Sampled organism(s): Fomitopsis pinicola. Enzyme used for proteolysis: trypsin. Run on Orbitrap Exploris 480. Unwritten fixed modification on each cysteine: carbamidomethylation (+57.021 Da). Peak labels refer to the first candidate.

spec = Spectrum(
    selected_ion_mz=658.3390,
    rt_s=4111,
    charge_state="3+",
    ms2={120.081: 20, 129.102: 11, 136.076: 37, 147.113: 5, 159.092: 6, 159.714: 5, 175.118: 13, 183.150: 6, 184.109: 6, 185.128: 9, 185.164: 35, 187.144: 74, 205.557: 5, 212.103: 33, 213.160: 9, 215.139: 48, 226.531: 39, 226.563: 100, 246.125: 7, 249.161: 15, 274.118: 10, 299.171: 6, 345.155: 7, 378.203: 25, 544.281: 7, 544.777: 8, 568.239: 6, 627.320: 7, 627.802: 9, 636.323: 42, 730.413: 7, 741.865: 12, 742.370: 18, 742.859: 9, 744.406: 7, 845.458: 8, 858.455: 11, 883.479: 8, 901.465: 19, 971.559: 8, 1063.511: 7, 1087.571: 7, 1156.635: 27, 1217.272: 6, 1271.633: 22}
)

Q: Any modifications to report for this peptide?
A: No modifications to list.

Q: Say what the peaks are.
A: y1 (175.118) | y8 (901.465) | y9++ (544.281) | y11 (1271.633) | y11++ (636.323) | y13++ (741.865) | b2 (215.139) | b3 (378.203) | y11-H2O++ (627.320) | y11-NH3++ (627.802) | a2 (187.144) | internal PN-CO (184.109) | internal PN (212.103) | internal SW-CO (246.125) | internal SW (274.118) | immonium F (120.081) | immonium Y (136.076) | immonium W (159.092) | y13++ M+1 (742.370)

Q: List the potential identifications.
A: TIYIPNPSWGNHTAVFR (confident, 99%)

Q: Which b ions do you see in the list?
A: b2 and b3.

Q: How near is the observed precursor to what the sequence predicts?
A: The mass error is -0.2 ppm, as the calculated m/z is 658.3391.

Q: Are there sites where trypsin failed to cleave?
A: No.